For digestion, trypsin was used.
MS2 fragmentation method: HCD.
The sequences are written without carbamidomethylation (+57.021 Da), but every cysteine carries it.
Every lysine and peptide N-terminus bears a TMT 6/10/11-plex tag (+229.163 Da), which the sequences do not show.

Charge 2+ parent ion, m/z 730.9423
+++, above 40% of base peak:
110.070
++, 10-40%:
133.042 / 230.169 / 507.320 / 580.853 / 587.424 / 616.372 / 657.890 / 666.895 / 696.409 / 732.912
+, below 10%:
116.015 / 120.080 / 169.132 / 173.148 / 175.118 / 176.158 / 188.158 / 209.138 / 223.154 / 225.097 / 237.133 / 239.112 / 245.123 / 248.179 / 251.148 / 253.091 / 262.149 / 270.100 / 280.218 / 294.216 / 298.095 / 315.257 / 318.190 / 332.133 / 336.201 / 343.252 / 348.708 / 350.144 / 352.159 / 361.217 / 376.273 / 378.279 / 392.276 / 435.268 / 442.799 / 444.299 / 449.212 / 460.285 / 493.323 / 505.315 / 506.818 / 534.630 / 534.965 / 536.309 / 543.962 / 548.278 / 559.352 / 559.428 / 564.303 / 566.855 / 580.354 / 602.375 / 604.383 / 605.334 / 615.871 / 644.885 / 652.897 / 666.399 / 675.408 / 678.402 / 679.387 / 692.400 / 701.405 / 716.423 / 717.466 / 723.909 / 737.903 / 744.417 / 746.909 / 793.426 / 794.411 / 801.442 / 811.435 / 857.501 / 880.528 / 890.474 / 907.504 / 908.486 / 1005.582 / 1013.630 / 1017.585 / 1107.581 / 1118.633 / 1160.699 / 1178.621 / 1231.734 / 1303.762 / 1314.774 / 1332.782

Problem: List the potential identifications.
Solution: ITHYIVEK
Reliability: confident

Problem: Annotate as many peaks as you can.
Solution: 376.273 y1; 505.315 y2; 604.383 y3; 717.466 y4; 880.528 y5; 1017.585 y6; 1118.633 y7; 343.252 b1; 444.299 b2; 744.417 b4; 857.501 b5; 315.257 a1; 716.423 a4; 110.070 imm H; 230.169 intact tag

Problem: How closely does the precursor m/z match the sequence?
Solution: From the calculated m/z, 730.9475, an error of -7.1 ppm follows.

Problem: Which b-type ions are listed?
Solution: b1, b2, b4 and b5.